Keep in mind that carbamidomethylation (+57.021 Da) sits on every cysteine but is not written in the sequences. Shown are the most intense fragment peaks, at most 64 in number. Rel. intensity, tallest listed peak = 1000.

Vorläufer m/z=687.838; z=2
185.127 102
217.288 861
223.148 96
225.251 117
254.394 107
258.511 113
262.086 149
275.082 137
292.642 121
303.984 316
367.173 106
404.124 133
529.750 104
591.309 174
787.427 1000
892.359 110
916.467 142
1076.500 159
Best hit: LANCEPVGTQASK
Estimated confidence: high, 90%
Mods: only the fixed ones
Chemical formula: C56H95N17O21S
Theoretical neutral mass: 1373.6609 Da
Cleavages seen: 5 of 12
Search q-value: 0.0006
Protein's organism: Bos taurus
Order not fixed by the main ion series: L1-A2, P6-V7, G8-K13
Peak identities:
b2 185.127
internal-NC 275.082
internal-NCE 404.124
y10-H2O^2+ 529.750
y6 591.309
y8 787.427
y9 916.467
y10 1076.500

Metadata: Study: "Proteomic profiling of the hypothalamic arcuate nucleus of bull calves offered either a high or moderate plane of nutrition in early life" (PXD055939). The sample under study is from Bos taurus. Conditions of this sample: material: hypothalamic arcuate nucleus. Proteins were proteolysed with trypsin. MS2 spectra: HCD, acquired on Q Exactive HF.